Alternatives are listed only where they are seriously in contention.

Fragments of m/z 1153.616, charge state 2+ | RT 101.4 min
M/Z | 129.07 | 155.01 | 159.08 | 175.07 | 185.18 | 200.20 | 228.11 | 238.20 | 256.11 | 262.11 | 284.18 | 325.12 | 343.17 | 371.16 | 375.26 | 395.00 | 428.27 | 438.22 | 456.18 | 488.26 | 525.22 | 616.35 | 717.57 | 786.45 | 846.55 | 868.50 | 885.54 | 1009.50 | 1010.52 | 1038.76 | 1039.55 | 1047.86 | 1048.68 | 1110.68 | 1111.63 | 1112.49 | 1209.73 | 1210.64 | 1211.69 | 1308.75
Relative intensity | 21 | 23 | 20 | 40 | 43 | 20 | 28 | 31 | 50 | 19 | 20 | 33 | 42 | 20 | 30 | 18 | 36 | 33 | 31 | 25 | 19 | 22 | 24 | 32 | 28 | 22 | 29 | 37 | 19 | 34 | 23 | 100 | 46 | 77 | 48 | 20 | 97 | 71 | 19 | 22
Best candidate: LVPGTSLSENVVTYETQILSR
How sure: 0.99
Could also be: none close
Modifications: none
Molecular formula: C101H168N26O35
Theoretical neutral mass: 2305.2165 Da
Intensity explained: 51%
Cleavages seen: 12 of 20
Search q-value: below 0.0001
Source protein: Dihydrolipoyl dehydrogenase (lpd, I7FX95)
Residues: 148-168
Organism: Mycolicibacterium smegmatis
Measured neutral mass: 2305.217 Da
Order taken from the database: L1-V2, P3-N10
Fragment assignments: y1 +R at 175.07 | y2 +S at 262.11 | y3 +L at 375.26 | y4 +I at 488.26 | y5 +Q at 616.35 | y6 +T at 717.57 | y7 +E at 846.55 | y8 +Y at 1009.50 | y9 +T at 1110.68 | y10 +V at 1209.73 | y11 +V at 1308.75 | y19 2+ at 1047.86 | a2 at 185.18 | y8 M+1 at 1010.52 | y9 M+1 at 1111.63 | y10 M+1 at 1210.64

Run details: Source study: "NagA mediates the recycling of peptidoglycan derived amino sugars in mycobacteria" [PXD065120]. The sample analysed here came from Mycolicibacterium smegmatis. Sample details: material: whole cells; medium: Middlebrook 7H9; time: mid-exponential phase (OD600 0.8); genotype: wild type. The peptides come from proteins digested with trypsin. For these measurements the instrument was Orbitrap Fusion. Fragments were measured at unit resolution, so match them within 0.5 m/z.